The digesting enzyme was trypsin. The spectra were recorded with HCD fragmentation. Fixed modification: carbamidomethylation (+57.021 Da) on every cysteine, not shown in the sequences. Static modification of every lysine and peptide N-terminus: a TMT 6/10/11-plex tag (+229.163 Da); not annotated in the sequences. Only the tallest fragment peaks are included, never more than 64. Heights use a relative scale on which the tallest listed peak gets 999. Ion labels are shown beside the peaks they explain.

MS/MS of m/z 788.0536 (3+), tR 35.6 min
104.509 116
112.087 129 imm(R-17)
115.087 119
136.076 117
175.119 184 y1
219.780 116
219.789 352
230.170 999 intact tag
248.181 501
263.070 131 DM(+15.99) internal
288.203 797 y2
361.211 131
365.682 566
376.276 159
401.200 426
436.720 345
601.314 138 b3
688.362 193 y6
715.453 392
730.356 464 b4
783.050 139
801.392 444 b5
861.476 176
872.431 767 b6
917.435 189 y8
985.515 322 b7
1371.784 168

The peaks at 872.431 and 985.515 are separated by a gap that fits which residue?
Spacing 113.084 -> leucine or isoleucine (L/I), residue mass 113.084.

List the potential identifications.
DQQEAALVDM(+15.99)VNDGVEDLR [99%]

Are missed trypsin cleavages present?
No missed sites.